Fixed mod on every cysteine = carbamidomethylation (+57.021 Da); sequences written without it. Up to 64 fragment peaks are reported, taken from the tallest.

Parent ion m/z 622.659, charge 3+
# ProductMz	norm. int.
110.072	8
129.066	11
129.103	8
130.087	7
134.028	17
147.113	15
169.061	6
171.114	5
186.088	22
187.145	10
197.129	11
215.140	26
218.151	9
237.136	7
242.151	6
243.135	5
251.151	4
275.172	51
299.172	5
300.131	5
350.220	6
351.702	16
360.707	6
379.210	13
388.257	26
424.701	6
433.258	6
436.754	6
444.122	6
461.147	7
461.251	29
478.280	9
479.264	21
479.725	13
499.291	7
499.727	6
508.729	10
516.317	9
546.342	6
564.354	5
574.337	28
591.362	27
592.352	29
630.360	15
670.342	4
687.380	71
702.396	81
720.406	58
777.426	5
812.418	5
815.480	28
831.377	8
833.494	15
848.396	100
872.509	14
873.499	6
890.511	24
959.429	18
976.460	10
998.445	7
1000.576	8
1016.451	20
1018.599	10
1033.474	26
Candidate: EIVHIQIGQCGN[Deamidated]QIGAK
Confidence: 90%
Other candidates: EIVHIQIGQ[Deamidated]CGNQIGAK (5%)
Formula: C79H132N24O26S; Monoisotopic mass: 1864.9465 Da; Share of listed intensity explained: 78%; Source protein: Tubulin beta-1 chain (TUBB1, Q9H4B7); Location: 3-19; Organism: Homo sapiens; Measured neutral mass: 1864.955 Da
Peak identities, taking the likeliest candidate: imm(H) (110.072), int. GA (129.066), y1-H2O+ (129.103), y1-NH3+ (130.087), y1+ (147.113), int. IG (171.114), int. GQ (186.088), a2+ (215.140), y2+ (218.151), int. VH (237.136), int. IQ (242.151), b2+ (243.135), int. HI (251.151), y3+ (275.172), int. QIG (299.172), int. IVH (350.220), b6-H2O++ (351.702), b6++ (360.707), int. HIQ (379.210), y4+ (388.257), y8++ (424.701), b8-H2O++ (436.754), int. QCGN[Deamidated] (461.147), b4-H2O+ (461.251), int. VHIQ (478.280), b4+ (479.264), y5-NH3+ (499.291), y10-NH3++ (508.729), y5+ (516.317), a5+ (564.354), b5-H2O+ (574.337), b5+ (592.352), b6-H2O+ (702.396), b6+ (720.406), y15++ (812.418), b7-H2O+ (815.480), y8-NH3+ (831.377), b7+ (833.494), y8+ (848.396), b8-H2O+ (872.509), b8+ (890.511), y9-NH3+ (959.429), y9+ (976.460), y10-NH3+ (1016.451), y10+ (1033.474)

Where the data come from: The sample was prepared from Homo sapiens. Protease for the digest: trypsin. Spectra were acquired by HCD fragmentation.